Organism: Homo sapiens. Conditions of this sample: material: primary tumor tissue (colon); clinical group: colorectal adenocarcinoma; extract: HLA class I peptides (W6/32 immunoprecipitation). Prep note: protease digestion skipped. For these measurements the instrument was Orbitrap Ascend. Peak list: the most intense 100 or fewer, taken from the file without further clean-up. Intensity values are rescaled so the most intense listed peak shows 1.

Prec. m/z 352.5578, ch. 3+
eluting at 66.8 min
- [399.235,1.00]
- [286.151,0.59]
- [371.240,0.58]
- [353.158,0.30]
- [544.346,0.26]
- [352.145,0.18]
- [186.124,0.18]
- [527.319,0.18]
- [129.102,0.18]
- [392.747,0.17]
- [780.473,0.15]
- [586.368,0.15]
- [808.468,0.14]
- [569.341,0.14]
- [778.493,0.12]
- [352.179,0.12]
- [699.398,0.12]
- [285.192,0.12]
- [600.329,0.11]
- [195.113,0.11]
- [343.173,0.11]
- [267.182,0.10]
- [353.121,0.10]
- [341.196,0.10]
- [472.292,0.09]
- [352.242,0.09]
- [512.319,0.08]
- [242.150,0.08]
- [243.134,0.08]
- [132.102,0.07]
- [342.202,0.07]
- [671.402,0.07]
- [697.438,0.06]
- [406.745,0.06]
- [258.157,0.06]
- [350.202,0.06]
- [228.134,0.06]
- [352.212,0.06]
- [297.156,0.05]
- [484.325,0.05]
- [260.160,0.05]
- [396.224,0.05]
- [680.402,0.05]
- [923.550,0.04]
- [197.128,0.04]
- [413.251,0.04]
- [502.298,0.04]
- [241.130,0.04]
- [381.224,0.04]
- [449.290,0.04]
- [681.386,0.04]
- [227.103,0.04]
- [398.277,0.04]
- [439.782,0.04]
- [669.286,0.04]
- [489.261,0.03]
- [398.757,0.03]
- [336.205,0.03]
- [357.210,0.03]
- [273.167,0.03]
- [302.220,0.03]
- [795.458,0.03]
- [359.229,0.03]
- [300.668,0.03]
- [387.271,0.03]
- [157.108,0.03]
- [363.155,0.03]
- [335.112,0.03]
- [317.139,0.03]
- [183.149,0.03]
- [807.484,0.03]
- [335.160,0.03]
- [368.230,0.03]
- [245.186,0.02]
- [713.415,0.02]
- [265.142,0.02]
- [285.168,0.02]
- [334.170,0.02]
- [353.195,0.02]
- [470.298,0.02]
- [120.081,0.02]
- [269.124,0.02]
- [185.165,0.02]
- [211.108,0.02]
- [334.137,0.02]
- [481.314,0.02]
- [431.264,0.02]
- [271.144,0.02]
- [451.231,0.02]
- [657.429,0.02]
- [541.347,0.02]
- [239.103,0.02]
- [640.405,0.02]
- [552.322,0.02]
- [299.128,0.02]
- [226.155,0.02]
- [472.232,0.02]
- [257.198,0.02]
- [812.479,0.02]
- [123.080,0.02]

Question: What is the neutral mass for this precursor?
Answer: By the relation M = (m/z − 1.00728) × 3, M is 1054.652 Da.

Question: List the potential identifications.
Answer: RELLGKVQL (confident, 99%)

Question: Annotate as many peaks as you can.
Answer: y1 at 132.102; internal GK at 186.124; internal VQ at 228.134; y2-H2O at 242.150; y2-NH3 at 243.134; a2 at 258.157; y2 at 260.160; b2-NH3 at 269.124; internal GKV at 285.192; b2 at 286.151; y3 at 359.229; a3 at 371.240; b3-H2O at 381.224; internal LGKV at 398.277; b7²⁺ at 398.757; b3 at 399.235; internal GKVQ at 413.251; y4-NH3 at 470.298; a4 at 484.325; b4 at 512.319; y5-NH3 at 527.319; a5 at 541.347; y5 at 544.346; b5 at 569.341; y6-NH3 at 640.405; y6 at 657.429; b6 at 697.438; b7-H2O at 778.493

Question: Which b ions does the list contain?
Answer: b2, b3, b4, b5, b6 and b7.

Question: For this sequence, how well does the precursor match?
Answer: The error is +1.6 ppm, given a calculated m/z of 352.5572.

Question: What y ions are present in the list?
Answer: y1, y2, y3, y5 and y6.